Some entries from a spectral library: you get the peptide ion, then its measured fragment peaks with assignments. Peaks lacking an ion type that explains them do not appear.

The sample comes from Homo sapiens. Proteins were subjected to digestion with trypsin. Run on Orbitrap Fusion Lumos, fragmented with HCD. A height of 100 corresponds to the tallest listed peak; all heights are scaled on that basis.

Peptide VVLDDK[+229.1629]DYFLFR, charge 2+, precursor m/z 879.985
(120.080,20) [immonium F]
(136.075,7) [immonium Y]
(158.092,8) [y_1-NH3]
(171.148,26) [a_2]
(175.118,45) [y_1]
(199.143,15) [b_2]
(230.169,55) [whole tag]
(261.160,5) [internal-FL]
(283.144,6) [internal-YF-CO]
(305.159,16) [y_2-NH3]
(311.138,6) [internal-YF]
(322.186,6) [y_2]
(418.242,6) [y_3-NH3]
(435.271,10) [y_3]
(473.294,10) [internal-DK[+229.1629]]
(582.341,10) [y_4]
(588.317,9) [internal-DDK[+229.1629]]
(609.347,70) [y_7++]
(666.860,47) [y_8++]
(724.365,9) [y_9++]
(745.401,100) [y_5]
(780.919,20) [y_10++]
(783.427,7) [internal-K[+229.1629]DYF]
(830.451,14) [y_11++]
(860.423,5) [y_6]
(870.970,10) [precursor-H2O++]
(1014.562,45) [b_7]
(1324.696,13) [b_9]
(1332.715,6) [y_8]
(1437.778,8) [b_10]
(1447.740,8) [y_9]
(1560.812,10) [y_10]
Assignment confidence: 99%

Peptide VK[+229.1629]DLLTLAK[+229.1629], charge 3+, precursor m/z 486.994
(230.170,99) [whole tag]
(286.684,7) [b_3++]
(376.277,100) [y_1]
(447.313,95) [y_2]
(457.334,18) [b_2]
(560.395,34) [y_3]
(572.362,79) [b_3]
(586.378,12) [internal-K[+229.1629]DL]
(657.446,7) [a_4]
(661.445,43) [y_4]
(685.443,30) [b_4]
(774.528,7) [y_5]
(798.524,9) [b_5]
Assignment confidence: 99%